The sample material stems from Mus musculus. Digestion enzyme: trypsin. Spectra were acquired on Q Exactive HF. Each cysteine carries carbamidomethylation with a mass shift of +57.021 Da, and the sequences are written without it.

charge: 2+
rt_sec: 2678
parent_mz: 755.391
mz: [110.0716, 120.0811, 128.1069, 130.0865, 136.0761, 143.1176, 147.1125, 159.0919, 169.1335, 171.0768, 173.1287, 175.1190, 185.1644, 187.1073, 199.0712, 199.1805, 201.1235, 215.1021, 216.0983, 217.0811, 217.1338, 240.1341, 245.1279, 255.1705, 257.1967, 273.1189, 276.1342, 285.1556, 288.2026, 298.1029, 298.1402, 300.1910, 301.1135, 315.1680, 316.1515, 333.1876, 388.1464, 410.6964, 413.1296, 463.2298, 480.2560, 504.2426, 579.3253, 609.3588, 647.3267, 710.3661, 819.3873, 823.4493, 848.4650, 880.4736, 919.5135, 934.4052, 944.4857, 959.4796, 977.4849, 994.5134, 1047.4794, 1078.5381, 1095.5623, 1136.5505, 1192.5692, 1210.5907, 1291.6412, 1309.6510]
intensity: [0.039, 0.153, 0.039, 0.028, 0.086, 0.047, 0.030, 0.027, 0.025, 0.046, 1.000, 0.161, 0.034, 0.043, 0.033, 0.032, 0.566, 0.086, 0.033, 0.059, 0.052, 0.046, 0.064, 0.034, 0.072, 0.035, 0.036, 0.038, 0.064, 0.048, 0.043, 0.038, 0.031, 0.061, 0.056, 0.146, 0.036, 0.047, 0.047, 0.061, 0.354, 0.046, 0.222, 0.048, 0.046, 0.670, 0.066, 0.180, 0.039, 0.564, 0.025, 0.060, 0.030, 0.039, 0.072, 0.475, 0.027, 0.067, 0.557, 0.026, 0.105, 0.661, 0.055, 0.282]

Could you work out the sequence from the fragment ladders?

The precursor ion (m/z 755.391, charge 2+) has a neutral mass of 1508.767 Da.

Start at 19.018 (water plus a proton) and follow the y series from the C-terminus:
y1 175.1190: +156.1012 = R
y3 333.1876: +158.0686 = a mass that would fit A + S, or G + T
y4 480.2560: +147.0684 = F
y5 579.3253: +99.0693 = V
y6 710.3661: +131.0408 = M
y7 823.4493: +113.0832 = L/I
y8 880.4736: +57.0243 = G
y9 994.5134: +114.0398 = N
y10 1095.5623: +101.0489 = T
y11 1210.5907: +115.0284 = D
y12 1309.6510: +99.0603 = V
The whole peptide (MH+) lies 200.12 above the last y ion, matching a mass that would fit L/I + S, or T + V

b ladder (N-terminus first), start = proton (1.007):
b2 201.1235: +200.1162 = a mass that would fit L/I + S, or T + V
b3 300.1910: +99.0675 = V

Combined: [200.1162 Da]VDTNGLMVF[158.0686 Da]R. These steps give only the mass of each gap. L stands for leucine or isoleucine, which have the same mass.

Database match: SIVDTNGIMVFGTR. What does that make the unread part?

SI weighs 200.116, for the gap of 200.1162.
GT weighs 158.069, for the gap of 158.0686.
Its calculated mass is 1508.766 Da, and the precursor gives 1508.767.

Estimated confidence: very high, 99%
Fragment matches: imm F (120.0811), a2 (173.1287), y1 (175.1190), int VD-CO (187.1073), int DT-H2O (199.0712), b2 (201.1235), int VD (215.1021), int TN (216.0983), int DT (217.0811), int TNG (273.1189), int NGI (285.1556), int VDT-H2O (298.1402), b3 (300.1910), int VDT (316.1515), y3 (333.1876), int DTNG (388.1464), y4-NH3 (463.2298), y4 (480.2560), y5 (579.3253), y6 (710.3661), y7 (823.4493), y8 (880.4736), y9-NH3 (977.4849), y9 (994.5134), y10-NH3 (1078.5381), y10 (1095.5623), y11-H2O (1192.5692), y11 (1210.5907), y12-H2O (1291.6412), y12 (1309.6510)